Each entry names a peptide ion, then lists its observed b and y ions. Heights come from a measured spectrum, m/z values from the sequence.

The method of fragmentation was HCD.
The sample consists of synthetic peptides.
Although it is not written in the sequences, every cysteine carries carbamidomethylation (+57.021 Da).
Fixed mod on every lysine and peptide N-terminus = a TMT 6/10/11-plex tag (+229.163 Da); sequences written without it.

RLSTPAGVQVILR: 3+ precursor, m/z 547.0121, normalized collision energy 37
175.119 → 52 y1
193.639 → 8 b1++
201.147 → 1 y3++
250.181 → 2 b2++
288.203 → 12 y2
293.697 → 7 b3++
314.711 → 1 y5++
344.221 → 11 b4++
364.245 → 1 y6++
386.271 → 4 b1
392.748 → 7 b5++
401.287 → 20 y3
428.266 → 19 b6++
456.777 → 47 b7++
476.801 → 10 y9++
499.355 → 3 b2
500.355 → 40 y4
506.311 → 31 b8++
527.324 → 1 y10++
570.340 → 100 b9++
570.840 → 57 y11++
586.387 → 2 b3
619.875 → 41 b10++
627.382 → 3 y12++
628.414 → 61 y5
676.417 → 13 b11++
727.482 → 12 y6
732.959 → 5 b12++
784.504 → 57 y7
855.541 → 38 y8
912.546 → 21 b7
952.594 → 42 y9
1011.615 → 11 b8
1053.641 → 4 y10
1139.673 → 5 b9
1140.674 → 6 y11
1238.742 → 2 b10
1253.758 → 2 y12

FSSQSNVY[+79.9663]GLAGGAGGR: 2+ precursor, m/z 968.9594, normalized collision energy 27
175.119 → 25 y1
289.162 → 43 y3
360.199 → 17 y4
377.239 → 100 b1
417.220 → 31 y5
464.271 → 55 b2
474.242 → 80 y6
545.279 → 60 y7
551.303 → 37 b3
658.363 → 15 y8
679.361 → 69 b4
715.385 → 41 y9
766.393 → 27 b5
880.436 → 35 b6
958.414 → 49 y10
979.505 → 48 b7
1057.483 → 29 y11
1171.526 → 24 y12
1222.534 → 21 b8
1258.558 → 39 y13
1279.556 → 11 b9
1392.640 → 35 b10
1463.677 → 30 b11
1520.698 → 11 b12
1560.680 → 38 y16
1648.757 → 12 b14
1762.800 → 11 b16

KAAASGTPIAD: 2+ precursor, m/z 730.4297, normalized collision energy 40
134.045 → 2 y1
205.082 → 6 y2
415.219 → 10 y4
444.289 → 13 b5++
472.800 → 42 b6++
523.324 → 100 b7++
571.850 → 7 b8++
587.428 → 3 b1
628.392 → 11 b9++
658.465 → 8 b2
663.911 → 2 b10++
729.502 → 9 b3
800.539 → 9 b4
887.571 → 8 b5
944.593 → 15 b6
1045.641 → 20 b7

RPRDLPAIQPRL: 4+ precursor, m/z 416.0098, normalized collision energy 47
193.132 → 2 y3++
193.639 → 3 b1++
213.813 → 6 b3+++
252.156 → 100 b4+++
288.203 → 9 y2
289.850 → 6 b5+++
320.216 → 15 b3++
322.201 → 9 b6+++
377.730 → 28 b4++
385.256 → 40 y3
386.271 → 11 b1
426.261 → 6 b9+++
434.272 → 7 b5++
482.798 → 20 b6++
513.314 → 16 y4
518.317 → 6 b7++
626.398 → 4 y5
639.425 → 1 b3
697.436 → 2 y6
754.452 → 1 b4
964.589 → 1 b6

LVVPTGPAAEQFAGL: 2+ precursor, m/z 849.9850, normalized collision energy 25
189.123 → 3 y2
260.160 → 3 y3
343.254 → 3 b1
407.229 → 9 y4
442.323 → 16 b2
535.287 → 6 y5
541.391 → 100 b3
664.330 → 2 y6
735.367 → 2 y7
739.492 → 16 b5
796.513 → 18 b6
903.457 → 2 y9
960.479 → 3 y10
964.603 → 19 b8
1035.640 → 19 b9
1158.579 → 16 y12
1164.683 → 21 b10
1257.647 → 2 y13
1292.741 → 13 b11
1439.810 → 2 b12

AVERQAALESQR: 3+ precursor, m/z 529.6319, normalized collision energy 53
175.119 → 100 y1
301.207 → 89 b1
303.178 → 10 y2
343.213 → 29 b4++
390.210 → 39 y3
400.276 → 58 b2
407.243 → 11 b5++
442.761 → 15 b6++
478.280 → 19 b7++
519.252 → 13 y4
529.318 → 31 b3
529.789 → 2 y9++
534.822 → 5 b8++
599.343 → 3 b9++
632.336 → 10 y5
685.419 → 9 b4
703.373 → 11 y6
774.410 → 11 y7
884.515 → 3 b6
902.469 → 5 y8
955.552 → 1 b7

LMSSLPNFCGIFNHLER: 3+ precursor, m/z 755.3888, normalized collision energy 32
175.119 → 10 y1
277.656 → 3 y4++
304.162 → 7 y2
334.677 → 3 y5++
343.254 → 6 b1
408.212 → 5 y6++
417.246 → 7 y3
464.754 → 3 y7++
474.295 → 4 b2
493.264 → 6 y8++
554.305 → 10 y4
561.327 → 7 b3
573.280 → 9 y9++
646.814 → 8 y10++
648.359 → 49 b4
668.347 → 16 y5
703.835 → 2 y11++
752.362 → 24 y12++
761.443 → 100 b5
808.904 → 1 y13++
815.416 → 42 y6
924.460 → 2 b14++
928.500 → 8 y7
972.539 → 28 b7
985.521 → 49 y8
1045.524 → 2 b16++
1119.607 → 8 b8
1145.552 → 33 y9
1279.638 → 2 b9
1292.620 → 13 y10
1336.659 → 4 b10
1406.663 → 9 y11
1449.743 → 1 b11
1503.716 → 7 y12

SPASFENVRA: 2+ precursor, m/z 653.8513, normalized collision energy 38
246.156 → 8 y2
317.202 → 100 b1
459.267 → 31 y4
485.292 → 19 b3
572.324 → 32 b4
609.327 → 36 b9++
719.393 → 29 b5
822.410 → 18 y7
848.435 → 37 b6
893.448 → 13 y8
962.478 → 36 b7
990.500 → 93 y9
1061.547 → 9 b8

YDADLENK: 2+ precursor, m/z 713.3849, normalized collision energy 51
376.276 → 22 y1
393.234 → 33 b1
490.319 → 15 y2
508.260 → 100 b2
579.298 → 15 b3
619.361 → 5 y3
694.325 → 81 b4
732.445 → 3 y4
807.409 → 5 b5
936.451 → 2 b6

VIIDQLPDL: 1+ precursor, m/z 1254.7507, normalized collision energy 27
329.239 → 6 b1
344.182 → 3 y3
442.323 → 12 b2
555.407 → 13 b3
670.434 → 33 b4
798.492 → 42 b5
911.576 → 100 b6
1008.629 → 2 b7
1123.656 → 11 b8

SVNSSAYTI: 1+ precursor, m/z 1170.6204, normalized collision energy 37
233.150 → 4 y2
317.202 → 100 b1
416.271 → 54 b2
530.314 → 71 b3
617.346 → 55 b4
704.378 → 92 b5
775.415 → 59 b6
938.478 → 23 b7

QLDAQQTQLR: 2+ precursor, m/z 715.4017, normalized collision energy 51
175.119 → 48 y1
288.203 → 8 y2
358.229 → 62 b1
416.262 → 4 y3
471.313 → 19 b2
517.309 → 4 y4
586.340 → 100 b3
645.368 → 2 y5
657.377 → 23 b4
773.426 → 1 y6
785.435 → 12 b5
844.464 → 11 y7
913.494 → 2 b6
959.490 → 1 y8

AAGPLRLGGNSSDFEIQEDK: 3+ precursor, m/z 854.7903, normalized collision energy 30
376.276 → 80 y1
620.345 → 20 y3
713.386 → 100 b13++
748.404 → 60 y4
851.442 → 40 b15++
861.488 → 20 y5
907.984 → 20 b16++
972.013 → 20 b17++
1094.048 → 40 b19++
1137.599 → 40 y7

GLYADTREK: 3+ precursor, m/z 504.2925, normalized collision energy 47
287.192 → 58 b1
331.213 → 13 y3++
376.276 → 80 y1
381.737 → 100 y4++
400.276 → 80 b2
505.318 → 70 y2
563.339 → 59 b3
634.376 → 17 b4
749.403 → 49 b5
850.451 → 7 b6